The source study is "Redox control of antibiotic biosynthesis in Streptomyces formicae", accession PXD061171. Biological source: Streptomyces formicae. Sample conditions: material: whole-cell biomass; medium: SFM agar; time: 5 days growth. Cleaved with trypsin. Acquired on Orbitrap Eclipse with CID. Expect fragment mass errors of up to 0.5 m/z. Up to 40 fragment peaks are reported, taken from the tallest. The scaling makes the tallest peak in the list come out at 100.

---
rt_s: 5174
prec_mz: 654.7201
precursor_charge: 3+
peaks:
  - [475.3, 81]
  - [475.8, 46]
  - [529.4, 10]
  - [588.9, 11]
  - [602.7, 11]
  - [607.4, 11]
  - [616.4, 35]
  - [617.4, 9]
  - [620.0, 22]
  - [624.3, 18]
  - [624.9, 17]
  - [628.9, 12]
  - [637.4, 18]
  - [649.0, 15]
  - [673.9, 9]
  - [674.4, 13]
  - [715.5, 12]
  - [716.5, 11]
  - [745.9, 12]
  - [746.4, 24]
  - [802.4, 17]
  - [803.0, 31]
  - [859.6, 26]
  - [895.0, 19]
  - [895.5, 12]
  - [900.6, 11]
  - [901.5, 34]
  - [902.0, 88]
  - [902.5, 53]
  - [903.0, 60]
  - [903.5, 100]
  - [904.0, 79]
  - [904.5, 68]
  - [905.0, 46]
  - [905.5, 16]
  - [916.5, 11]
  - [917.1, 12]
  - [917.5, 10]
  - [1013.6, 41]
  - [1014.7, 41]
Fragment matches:
529.4	y5
616.4	y6
715.5	y7
900.6	y9
1013.6	y10
475.3	b5 2+
588.9	b7 2+
673.9	b9 2+
745.9	b11 2+
803.0	b12 2+
895.0	b14 2+
607.4	b2-NH3
624.3	b2 or b8 2+
649.0	precursor-H2O 3+
617.4	y6 M+1
Possible sequences:
- [TMTpro]-YRPLDLNAVSGILAR (99%)
Mods: a TMTpro tag on the N-terminus | Chemical formula: C82[13C]7H149N23[15N]2O24 | Share of listed intensity explained: 28% | Bond coverage: 9 of 14 | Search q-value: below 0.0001 | Protein match: ATP-dependent 6-phosphofructokinase (pfkA, A0A291QFJ3) | Protein positions: 49-63 | Protein's organism: Streptomyces formicae | Order not shown by the fragments: Y1-D5, L13-A14